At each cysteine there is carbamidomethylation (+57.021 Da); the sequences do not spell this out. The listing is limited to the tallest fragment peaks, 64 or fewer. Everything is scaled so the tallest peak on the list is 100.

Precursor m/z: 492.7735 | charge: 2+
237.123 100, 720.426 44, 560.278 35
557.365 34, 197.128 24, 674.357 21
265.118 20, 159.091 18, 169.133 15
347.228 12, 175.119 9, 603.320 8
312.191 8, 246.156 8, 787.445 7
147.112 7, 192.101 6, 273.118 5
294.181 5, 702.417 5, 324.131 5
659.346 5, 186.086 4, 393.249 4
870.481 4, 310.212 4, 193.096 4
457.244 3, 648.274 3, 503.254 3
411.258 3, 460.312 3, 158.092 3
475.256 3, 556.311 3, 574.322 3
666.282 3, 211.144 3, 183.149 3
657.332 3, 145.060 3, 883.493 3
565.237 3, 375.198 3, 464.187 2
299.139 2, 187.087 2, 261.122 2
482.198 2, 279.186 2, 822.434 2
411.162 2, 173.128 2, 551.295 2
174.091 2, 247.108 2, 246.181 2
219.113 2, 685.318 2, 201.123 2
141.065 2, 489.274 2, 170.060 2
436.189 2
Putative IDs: {"TYYPITVK": "firm, 99%"}
Modifications: none; Elemental formula: C48H73N9O13; Bond coverage: 7 of 7; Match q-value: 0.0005; Organism: Caenorhabditis elegans; Residues whose order the peaks leave open: none
Peak annotations:
237.123 100 a2, 720.426 44 y6, 560.278 35 none
557.365 34 y5, 197.128 24 none, 674.357 21 none
265.118 20 b2, 159.091 18 none, 169.133 15 none
347.228 12 y3, 175.119 9 none, 603.320 8 none
312.191 8 internal PIT, 246.156 8 none, 787.445 7 none
147.112 7 y1, 192.101 6 none, 273.118 5 none
294.181 5 internal PIT-H2O, 702.417 5 y6-H2O, 324.131 5 none
659.346 5 none, 186.086 4 none, 393.249 4 none
870.481 4 none, 310.212 4 none, 193.096 4 none
457.244 3 none, 648.274 3 none, 503.254 3 none
411.258 3 internal PITV, 460.312 3 y4, 158.092 3 none
475.256 3 internal YPIT, 556.311 3 none, 574.322 3 none
666.282 3 none, 211.144 3 internal PI, 183.149 3 internal PI-CO
657.332 3 none, 145.060 3 none, 883.493 3 y7
565.237 3 none, 375.198 3 none, 464.187 2 none
299.139 2 none, 187.087 2 none, 261.122 2 internal YP
482.198 2 none, 279.186 2 y5++, 822.434 2 none
411.162 2 none, 173.128 2 internal TV-CO, 551.295 2 none
174.091 2 none, 247.108 2 b2-H2O, 246.181 2 y2
219.113 2 none, 685.318 2 none, 201.123 2 internal TV
141.065 2 none, 489.274 2 none, 170.060 2 none
436.189 2 none

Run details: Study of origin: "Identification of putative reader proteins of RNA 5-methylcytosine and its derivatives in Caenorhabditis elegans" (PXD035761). This sample is of Caenorhabditis elegans origin. The sample: material: whole worm lysate, RNA bait pulldown; time: gravid adult; medium: NGM plates with E. coli HB101. Cleaved with trypsin. The data come from Q Exactive. Fragments with a clear isotope pattern were recalculated as singly charged ions.